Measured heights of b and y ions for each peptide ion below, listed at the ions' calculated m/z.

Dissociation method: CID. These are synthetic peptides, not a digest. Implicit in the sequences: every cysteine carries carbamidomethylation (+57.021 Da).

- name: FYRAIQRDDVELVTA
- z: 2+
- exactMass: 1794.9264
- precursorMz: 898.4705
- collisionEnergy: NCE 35
| Ion m/z | Intensity | annotation |
| --- | --- | --- |
| 290.171 | 1 | y_3+ |
| 311.139 | 2 | b_2+ |
| 403.255 | 1 | y_4+ |
| 467.240 | 9 | b_3+ |
| 468.264 | 9 | b_7++ |
| 509.264 | 4 | y_9++ |
| 525.778 | 58 | b_8++ |
| 532.298 | 3 | y_5+ |
| 538.277 | 5 | b_4+ |
| 573.293 | 1 | y_10++ |
| 583.291 | 100 | b_9++ |
| 629.836 | 1 | y_11++ |
| 631.366 | 2 | y_6+ |
| 632.825 | 9 | b_10++ |
| 651.361 | 10 | b_5+ |
| 665.354 | 2 | y_12++ |
| 697.347 | 77 | b_11++ |
| 743.405 | 6 | y_13++ |
| 746.393 | 6 | y_7+ |
| 753.889 | 39 | b_12++ |
| 779.420 | 9 | b_6+ |
| 803.423 | 64 | b_13++ |
| 824.936 | 18 | y_14++ |
| 853.947 | 37 | b_14++ |
| 861.420 | 5 | y_8+ |
| 935.521 | 5 | b_7+ |
| 1017.521 | 4 | y_9+ |
| 1050.548 | 11 | b_8+ |
| 1145.580 | 2 | y_10+ |
| 1165.575 | 12 | b_9+ |
| 1258.664 | 4 | y_11+ |
| 1264.643 | 1 | b_10+ |
| 1329.701 | 11 | y_12+ |
| 1393.686 | 1 | b_11+ |
| 1485.802 | 1 | y_13+ |
| 1506.770 | 1 | b_12+ |
| 1605.838 | 1 | b_13+ |

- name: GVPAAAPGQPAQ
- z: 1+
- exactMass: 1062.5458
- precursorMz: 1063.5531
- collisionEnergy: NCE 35
| Ion m/z | Intensity | annotation |
| --- | --- | --- |
| 315.166 | 6 | y_3+ |
| 325.187 | 1 | b_4+ |
| 396.224 | 1 | b_5+ |
| 443.225 | 1 | y_4+ |
| 467.261 | 6 | b_6+ |
| 500.246 | 1 | y_5+ |
| 564.314 | 2 | b_7+ |
| 597.299 | 100 | y_6+ |
| 621.336 | 1 | b_8+ |
| 668.336 | 25 | y_7+ |
| 739.373 | 6 | y_8+ |
| 749.394 | 61 | b_9+ |
| 810.410 | 1 | y_9+ |
| 846.447 | 1 | b_10+ |
| 907.463 | 66 | y_10+ |
| 917.484 | 18 | b_11+ |
| 1006.532 | 1 | y_11+ |

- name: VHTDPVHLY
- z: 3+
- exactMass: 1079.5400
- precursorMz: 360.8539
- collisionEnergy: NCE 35
| Ion m/z | Intensity | annotation |
| --- | --- | --- |
| 119.071 | 1 | b_2++ |
| 169.595 | 2 | b_3++ |
| 182.081 | 14 | y_1+ |
| 227.108 | 64 | b_4++ |
| 237.135 | 9 | b_2+ |
| 275.635 | 13 | b_5++ |
| 295.165 | 6 | y_2+ |
| 314.676 | 100 | y_5++ |
| 325.169 | 14 | b_6++ |
| 338.182 | 31 | b_3+ |
| 372.190 | 1 | y_6++ |
| 393.698 | 18 | b_7++ |
| 422.714 | 4 | y_7++ |
| 432.224 | 63 | y_3+ |
| 450.240 | 51 | b_8++ |
| 453.209 | 72 | b_4+ |
| 491.243 | 5 | y_8++ |
| 531.293 | 35 | y_4+ |
| 550.262 | 32 | b_5+ |
| 628.345 | 34 | y_5+ |
| 649.330 | 1 | b_6+ |
| 786.389 | 1 | b_7+ |

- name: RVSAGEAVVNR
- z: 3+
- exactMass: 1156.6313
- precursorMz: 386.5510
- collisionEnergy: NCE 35
| Ion m/z | Intensity | annotation |
| --- | --- | --- |
| 145.085 | 1 | y_2++ |
| 172.108 | 1 | b_3++ |
| 175.119 | 29 | y_1+ |
| 194.619 | 4 | y_3++ |
| 236.137 | 1 | b_5++ |
| 244.153 | 21 | y_4++ |
| 256.177 | 4 | b_2+ |
| 279.672 | 36 | y_5++ |
| 289.162 | 25 | y_2+ |
| 300.659 | 15 | b_6++ |
| 336.177 | 100 | b_7++ |
| 343.209 | 4 | b_3+ |
| 344.193 | 3 | y_6++ |
| 385.711 | 1 | b_8++ |
| 388.230 | 2 | y_3+ |
| 408.222 | 1 | y_8++ |
| 414.246 | 4 | b_4+ |
| 435.246 | 32 | b_9++ |
| 471.267 | 6 | b_5+ |
| 487.299 | 50 | y_4+ |
| 492.267 | 8 | b_10++ |
| 501.272 | 14 | y_10++ |
| 558.336 | 22 | y_5+ |
| 600.310 | 31 | b_6+ |
| 671.347 | 78 | b_7+ |
| 687.378 | 1 | y_6+ |
| 744.400 | 1 | y_7+ |
| 770.416 | 5 | b_8+ |
| 869.484 | 1 | b_9+ |
| 902.469 | 1 | y_9+ |

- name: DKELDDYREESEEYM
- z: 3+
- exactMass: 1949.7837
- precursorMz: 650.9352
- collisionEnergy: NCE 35
| Ion m/z | Intensity | annotation |
| --- | --- | --- |
| 187.090 | 1 | b_3++ |
| 244.129 | 1 | b_2+ |
| 301.145 | 1 | b_5++ |
| 313.122 | 8 | y_2+ |
| 373.172 | 1 | b_3+ |
| 440.190 | 1 | b_7++ |
| 442.164 | 2 | y_3+ |
| 486.256 | 3 | b_4+ |
| 518.241 | 2 | b_8++ |
| 571.207 | 1 | y_4+ |
| 582.762 | 1 | b_9++ |
| 618.248 | 8 | y_9++ |
| 658.239 | 1 | y_5+ |
| 690.799 | 3 | b_11++ |
| 716.310 | 1 | b_6+ |
| 733.275 | 1 | y_11++ |
| 755.321 | 8 | b_12++ |
| 787.281 | 1 | y_6+ |
| 789.817 | 1 | y_12++ |
| 819.842 | 100 | b_13++ |
| 854.338 | 1 | y_13++ |
| 879.373 | 1 | b_7+ |
| 901.374 | 93 | b_14++ |
| 916.324 | 1 | y_7+ |
| 918.386 | 1 | y_14++ |
| 1035.474 | 1 | b_8+ |
| 1072.425 | 1 | y_8+ |
| 1164.517 | 1 | b_9+ |
| 1293.559 | 1 | b_10+ |
| 1638.677 | 1 | b_13+ |

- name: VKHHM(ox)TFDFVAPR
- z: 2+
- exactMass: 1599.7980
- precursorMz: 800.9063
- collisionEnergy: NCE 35
| Ion m/z | Intensity | annotation |
| --- | --- | --- |
| 228.171 | 1 | b_2+ |
| 272.172 | 4 | y_2+ |
| 343.209 | 8 | y_3+ |
| 365.230 | 4 | b_3+ |
| 375.689 | 1 | b_6++ |
| 426.224 | 1 | y_7++ |
| 442.277 | 2 | y_4+ |
| 449.224 | 1 | b_7++ |
| 502.288 | 6 | b_4+ |
| 550.266 | 2 | y_9++ |
| 580.271 | 1 | b_9++ |
| 589.346 | 52 | y_5+ |
| 618.795 | 15 | y_10++ |
| 629.805 | 1 | b_10++ |
| 649.324 | 3 | b_5+ |
| 665.324 | 1 | b_11++ |
| 687.325 | 100 | y_11++ |
| 704.373 | 6 | y_6+ |
| 713.850 | 1 | b_12++ |
| 750.372 | 4 | b_6+ |
| 751.372 | 7 | y_12++ |
| 851.441 | 5 | y_7+ |
| 897.440 | 1 | b_7+ |
| 952.489 | 13 | y_8+ |
| 1012.467 | 26 | b_8+ |
| 1099.524 | 16 | y_9+ |
| 1159.535 | 1 | b_9+ |
| 1236.583 | 21 | y_10+ |
| 1258.604 | 5 | b_10+ |
| 1329.641 | 6 | b_11+ |
| 1373.642 | 3 | y_11+ |
| 1426.694 | 1 | b_12+ |

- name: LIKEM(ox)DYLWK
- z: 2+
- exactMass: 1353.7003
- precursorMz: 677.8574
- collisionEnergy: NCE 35
| Ion m/z | Intensity | annotation |
| --- | --- | --- |
| 227.175 | 2 | b_2+ |
| 316.178 | 2 | b_5++ |
| 333.192 | 10 | y_2+ |
| 355.270 | 2 | b_3+ |
| 362.687 | 1 | y_5++ |
| 446.276 | 5 | y_3+ |
| 455.223 | 1 | b_7++ |
| 484.313 | 7 | b_4+ |
| 511.765 | 1 | b_8++ |
| 564.773 | 100 | y_8++ |
| 604.805 | 1 | b_9++ |
| 609.340 | 38 | y_4+ |
| 621.315 | 15 | y_9++ |
| 631.348 | 2 | b_5+ |
| 724.366 | 4 | y_5+ |
| 746.375 | 28 | b_6+ |
| 871.402 | 11 | y_6+ |
| 909.439 | 3 | b_7+ |
| 1000.444 | 31 | y_7+ |
| 1022.523 | 11 | b_8+ |
| 1128.539 | 20 | y_8+ |
| 1208.602 | 8 | b_9+ |
| 1241.623 | 1 | y_9+ |

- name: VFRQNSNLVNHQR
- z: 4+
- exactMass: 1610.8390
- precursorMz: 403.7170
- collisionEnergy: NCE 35
| Ion m/z | Intensity | annotation |
| --- | --- | --- |
| 147.417 | 1 | y_3+++ |
| 152.092 | 1 | y_2++ |
| 175.119 | 2 | y_1+ |
| 185.431 | 2 | y_4+++ |
| 202.126 | 2 | b_3++ |
| 218.454 | 1 | y_5+++ |
| 220.622 | 3 | y_3++ |
| 247.144 | 5 | b_2+ |
| 256.149 | 1 | y_6+++ |
| 266.156 | 2 | b_4++ |
| 277.643 | 3 | y_4++ |
| 294.163 | 1 | y_7+++ |
| 303.178 | 3 | y_2+ |
| 323.174 | 6 | y_8+++ |
| 323.177 | 6 | b_5++ |
| 327.178 | 9 | y_5++ |
| 361.188 | 2 | y_9+++ |
| 366.693 | 4 | b_6++ |
| 383.720 | 22 | y_6++ |
| 403.874 | 1 | y_10+++ |
| 423.714 | 3 | b_7++ |
| 437.230 | 1 | b_11+++ |
| 440.236 | 3 | y_3+ |
| 440.741 | 17 | y_7++ |
| 455.908 | 70 | y_11+++ |
| 479.916 | 1 | b_12+++ |
| 480.257 | 4 | b_8++ |
| 484.257 | 17 | y_8++ |
| 504.931 | 100 | y_12+++ |
| 529.791 | 1 | b_9++ |
| 531.304 | 2 | b_4+ |
| 541.279 | 4 | y_9++ |
| 554.279 | 22 | y_4+ |
| 605.308 | 1 | y_10++ |
| 645.347 | 2 | b_5+ |
| 653.348 | 3 | y_5+ |
| 655.342 | 1 | b_11++ |
| 719.371 | 1 | b_12++ |
| 732.379 | 1 | b_6+ |
| 766.432 | 1 | y_6+ |
| 846.422 | 1 | b_7+ |
| 880.475 | 1 | y_7+ |
| 959.506 | 1 | b_8+ |

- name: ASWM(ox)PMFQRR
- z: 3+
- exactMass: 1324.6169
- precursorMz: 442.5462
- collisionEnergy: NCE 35
| Ion m/z | Intensity | annotation |
| --- | --- | --- |
| 159.076 | 5 | b_2+ |
| 166.114 | 1 | y_2++ |
| 175.119 | 3 | y_1+ |
| 230.143 | 1 | y_3++ |
| 345.156 | 2 | b_3+ |
| 369.197 | 2 | y_5++ |
| 417.724 | 25 | y_6++ |
| 459.279 | 2 | y_3+ |
| 491.241 | 20 | y_7++ |
| 492.191 | 7 | b_4+ |
| 576.260 | 2 | b_9++ |
| 584.281 | 100 | y_8++ |
| 589.244 | 5 | b_5+ |
| 606.347 | 10 | y_4+ |
| 627.797 | 23 | y_9++ |
| 720.284 | 1 | b_6+ |
| 737.388 | 2 | y_5+ |

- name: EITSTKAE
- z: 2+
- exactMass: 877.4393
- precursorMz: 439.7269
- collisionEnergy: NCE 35
| Ion m/z | Intensity | annotation |
| --- | --- | --- |
| 148.060 | 9 | y_1+ |
| 219.098 | 5 | y_2+ |
| 243.134 | 5 | b_2+ |
| 268.140 | 1 | y_5++ |
| 318.664 | 17 | y_6++ |
| 344.182 | 10 | b_3+ |
| 347.193 | 11 | y_3+ |
| 431.214 | 100 | b_4+ |
| 448.240 | 14 | y_4+ |
| 532.261 | 1 | b_5+ |
| 535.272 | 19 | y_5+ |
| 636.320 | 15 | y_6+ |
| 731.393 | 1 | b_7+ |

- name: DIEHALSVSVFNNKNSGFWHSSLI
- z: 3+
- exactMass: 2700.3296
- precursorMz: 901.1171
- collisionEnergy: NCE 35
| Ion m/z | Intensity | annotation |
| --- | --- | --- |
| 283.632 | 1 | b_5++ |
| 332.218 | 3 | y_3+ |
| 340.174 | 8 | b_6++ |
| 358.161 | 61 | b_3+ |
| 419.250 | 4 | y_4+ |
| 433.224 | 3 | b_8++ |
| 445.232 | 3 | y_7++ |
| 476.740 | 4 | b_9++ |
| 495.220 | 28 | b_4+ |
| 517.259 | 5 | y_9++ |
| 526.275 | 5 | b_10++ |
| 556.309 | 19 | y_5+ |
| 566.257 | 41 | b_5+ |
| 574.280 | 2 | y_10++ |
| 638.328 | 8 | y_11++ |
| 679.341 | 37 | b_6+ |
| 695.349 | 11 | y_12++ |
| 713.852 | 40 | b_13++ |
| 742.388 | 26 | y_6+ |
| 752.371 | 36 | y_13++ |
| 766.373 | 19 | b_7+ |
| 825.905 | 43 | y_14++ |
| 834.921 | 38 | b_15++ |
| 865.441 | 43 | b_8+ |
| 875.439 | 19 | y_15++ |
| 878.437 | 46 | b_16++ |
| 889.457 | 55 | y_7+ |
| 918.955 | 26 | y_16++ |
| 946.478 | 18 | y_8+ |
| 952.473 | 13 | b_9+ |
| 980.482 | 19 | b_18++ |
| 1012.005 | 60 | y_18++ |
| 1033.510 | 44 | y_9+ |
| 1051.542 | 22 | b_10+ |
| 1068.547 | 100 | y_19++ |
| 1073.521 | 14 | b_19++ |
| 1104.066 | 81 | y_20++ |
| 1142.051 | 29 | b_20++ |
| 1147.553 | 43 | y_10+ |
| 1172.595 | 45 | y_21++ |
| 1185.567 | 9 | b_21++ |
| 1198.610 | 15 | b_11+ |
| 1275.648 | 10 | y_11+ |
| 1285.625 | 4 | b_23++ |
| 1312.653 | 22 | b_12+ |
| 1389.691 | 4 | y_12+ |
| 1426.696 | 46 | b_13+ |
| 1503.734 | 6 | y_13+ |
| 1554.791 | 1 | b_14+ |
| 1650.802 | 4 | y_14+ |
| 1749.871 | 1 | y_15+ |
| 1755.866 | 1 | b_16+ |
| 1836.903 | 1 | y_16+ |

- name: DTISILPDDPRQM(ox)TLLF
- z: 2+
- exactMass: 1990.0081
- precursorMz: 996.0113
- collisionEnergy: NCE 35
| Ion m/z | Intensity | annotation |
| --- | --- | --- |
| 279.170 | 1 | y_2+ |
| 330.166 | 1 | b_3+ |
| 392.254 | 1 | y_3+ |
| 417.198 | 1 | b_4+ |
| 493.302 | 1 | y_4+ |
| 511.279 | 1 | y_8++ |
| 530.282 | 5 | b_5+ |
| 612.317 | 1 | b_11++ |
| 626.306 | 3 | y_10++ |
| 640.337 | 1 | y_5+ |
| 643.366 | 16 | b_6+ |
| 674.832 | 7 | y_11++ |
| 676.346 | 1 | b_12++ |
| 731.374 | 11 | y_12++ |
| 740.419 | 1 | b_7+ |
| 749.864 | 1 | b_13++ |
| 768.396 | 1 | y_6+ |
| 787.916 | 2 | y_13++ |
| 800.388 | 4 | b_14++ |
| 831.432 | 7 | y_14++ |
| 855.446 | 1 | b_8+ |
| 856.930 | 26 | b_15++ |
| 887.974 | 1 | y_15++ |
| 913.472 | 33 | b_16++ |
| 924.497 | 1 | y_7+ |
| 938.498 | 1 | y_16++ |
| 970.473 | 5 | b_9+ |
| 1021.550 | 26 | y_8+ |
| 1067.526 | 1 | b_10+ |
| 1136.577 | 4 | y_9+ |
| 1223.627 | 1 | b_11+ |
| 1251.604 | 2 | y_10+ |
| 1348.657 | 100 | y_11+ |
| 1351.685 | 2 | b_12+ |
| 1461.741 | 19 | y_12+ |
| 1498.721 | 1 | b_13+ |
| 1574.825 | 1 | y_13+ |
| 1599.768 | 1 | b_14+ |
| 1661.857 | 1 | y_14+ |
| 1712.852 | 1 | b_15+ |

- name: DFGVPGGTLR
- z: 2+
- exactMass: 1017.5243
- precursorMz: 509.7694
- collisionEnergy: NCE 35
| Ion m/z | Intensity | annotation |
| --- | --- | --- |
| 175.119 | 1 | y_1+ |
| 263.103 | 3 | b_2+ |
| 288.203 | 1 | y_2+ |
| 300.677 | 1 | y_6++ |
| 320.124 | 8 | b_3+ |
| 350.211 | 1 | y_7++ |
| 378.722 | 1 | y_8++ |
| 389.251 | 1 | y_3+ |
| 419.193 | 63 | b_4+ |
| 446.272 | 1 | y_4+ |
| 452.256 | 1 | y_9++ |
| 503.294 | 1 | y_5+ |
| 516.245 | 1 | b_5+ |
| 573.267 | 1 | b_6+ |
| 600.346 | 100 | y_6+ |
| 630.288 | 1 | b_7+ |
| 699.415 | 1 | y_7+ |
| 731.336 | 1 | b_8+ |
| 756.436 | 8 | y_8+ |
| 844.420 | 1 | b_9+ |